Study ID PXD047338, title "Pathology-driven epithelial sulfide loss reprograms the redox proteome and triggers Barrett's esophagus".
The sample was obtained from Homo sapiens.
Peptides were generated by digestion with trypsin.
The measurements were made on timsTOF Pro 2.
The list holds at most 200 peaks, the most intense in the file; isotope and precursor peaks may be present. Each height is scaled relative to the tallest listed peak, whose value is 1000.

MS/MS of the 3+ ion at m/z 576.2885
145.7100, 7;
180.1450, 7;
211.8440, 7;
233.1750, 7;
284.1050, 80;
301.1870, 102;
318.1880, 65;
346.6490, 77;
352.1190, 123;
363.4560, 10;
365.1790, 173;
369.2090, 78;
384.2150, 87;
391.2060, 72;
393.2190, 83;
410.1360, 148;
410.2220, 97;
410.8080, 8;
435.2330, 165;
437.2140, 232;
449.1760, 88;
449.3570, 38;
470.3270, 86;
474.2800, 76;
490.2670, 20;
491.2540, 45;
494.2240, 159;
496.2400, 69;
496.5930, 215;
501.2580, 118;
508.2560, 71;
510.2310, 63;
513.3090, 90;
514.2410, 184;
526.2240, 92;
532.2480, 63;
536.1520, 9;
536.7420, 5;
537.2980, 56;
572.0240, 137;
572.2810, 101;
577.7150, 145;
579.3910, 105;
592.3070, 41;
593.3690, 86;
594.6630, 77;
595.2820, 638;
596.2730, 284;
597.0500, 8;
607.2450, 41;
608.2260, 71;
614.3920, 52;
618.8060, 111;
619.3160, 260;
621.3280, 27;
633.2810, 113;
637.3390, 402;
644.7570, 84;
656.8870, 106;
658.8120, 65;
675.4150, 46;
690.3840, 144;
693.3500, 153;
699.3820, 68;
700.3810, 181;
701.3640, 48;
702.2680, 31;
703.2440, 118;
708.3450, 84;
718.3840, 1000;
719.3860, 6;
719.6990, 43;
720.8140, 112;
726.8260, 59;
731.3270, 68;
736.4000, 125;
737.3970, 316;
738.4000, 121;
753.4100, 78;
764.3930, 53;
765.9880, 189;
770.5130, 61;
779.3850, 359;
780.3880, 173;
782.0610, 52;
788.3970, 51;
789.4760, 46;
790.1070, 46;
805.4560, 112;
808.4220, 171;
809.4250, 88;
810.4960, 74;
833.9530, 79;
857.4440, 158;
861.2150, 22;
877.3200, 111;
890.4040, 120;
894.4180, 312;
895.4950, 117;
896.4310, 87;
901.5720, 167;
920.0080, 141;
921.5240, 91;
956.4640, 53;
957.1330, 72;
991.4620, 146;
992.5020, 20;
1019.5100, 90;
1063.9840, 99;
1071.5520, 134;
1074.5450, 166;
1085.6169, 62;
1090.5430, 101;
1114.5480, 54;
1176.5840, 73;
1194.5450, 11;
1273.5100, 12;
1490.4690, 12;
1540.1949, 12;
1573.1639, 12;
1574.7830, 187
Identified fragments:
| m/z | ion |
|---|---|
| 718.3840 | b7-H2O |
| 595.2820 | y4 |
| 637.3390 | b6 |
| 779.3850 | y6 |
| 894.4180 | y7 |
| 619.3160 | b6-H2O |
| 437.2140 | b4 |
| 365.1790 | y2 |
| 780.3880 | y6 isotope |
| 494.2240 | y3 |
| 991.4620 | y8 |
| 736.4000 | b7 |
| 501.2580 | b10-H2O 2+ |
| 1090.5430 | y9 |
| 1019.5100 | b10 |
| 708.3450 | y5 |
| 496.2400 | y8 2+ |
| 719.3860 | b7-H2O isotope |
Call: EAVHVTVPDAITEW(diox)K (prob. 0.90)
Mass error: -7.9 ppm | Bond coverage: 9 of 14 | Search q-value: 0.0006 | Protein match: Alpha-2-macroglobulin-like protein 1 (A2ML1, A8K2U0) | Organism: Homo sapiens | Order not fixed by the main ion series: E1-H4, V5-T6, W14-K15